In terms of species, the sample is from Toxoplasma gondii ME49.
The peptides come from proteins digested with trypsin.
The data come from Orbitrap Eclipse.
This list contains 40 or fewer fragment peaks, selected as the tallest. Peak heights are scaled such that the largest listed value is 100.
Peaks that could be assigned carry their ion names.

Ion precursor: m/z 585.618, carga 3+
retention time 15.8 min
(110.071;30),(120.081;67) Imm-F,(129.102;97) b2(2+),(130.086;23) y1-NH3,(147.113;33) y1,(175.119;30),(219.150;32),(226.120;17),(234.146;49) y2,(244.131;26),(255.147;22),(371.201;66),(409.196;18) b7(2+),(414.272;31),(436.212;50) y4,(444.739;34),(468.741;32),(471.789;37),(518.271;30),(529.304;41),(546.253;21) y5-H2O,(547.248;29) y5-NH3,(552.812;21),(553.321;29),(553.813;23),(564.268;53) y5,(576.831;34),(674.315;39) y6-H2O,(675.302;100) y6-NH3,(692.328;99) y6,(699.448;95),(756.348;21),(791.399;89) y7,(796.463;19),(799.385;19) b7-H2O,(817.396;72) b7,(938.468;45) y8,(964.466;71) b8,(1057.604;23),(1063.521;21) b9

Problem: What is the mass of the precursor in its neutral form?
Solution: Taking the proton mass 1.00728 off the m/z and then multiplying by 3 gives 1753.832 Da.

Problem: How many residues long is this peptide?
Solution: It has 15 residues.

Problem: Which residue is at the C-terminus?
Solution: K, that is, lysine.

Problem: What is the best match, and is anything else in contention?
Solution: {"KKQDEGMFVQQSDSK": "99%"}

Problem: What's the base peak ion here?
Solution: Peak at m/z 675.302, assigned y6-NH3: the last 6 residues (QQSDSK), charge 1+ after loss of ammonia.

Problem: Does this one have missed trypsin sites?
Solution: 2, on the C-terminal side of K1 and K2.

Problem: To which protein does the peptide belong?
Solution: Ribosomal protein RPL6 (RPL6, S8EXW9), residues 217 to 231.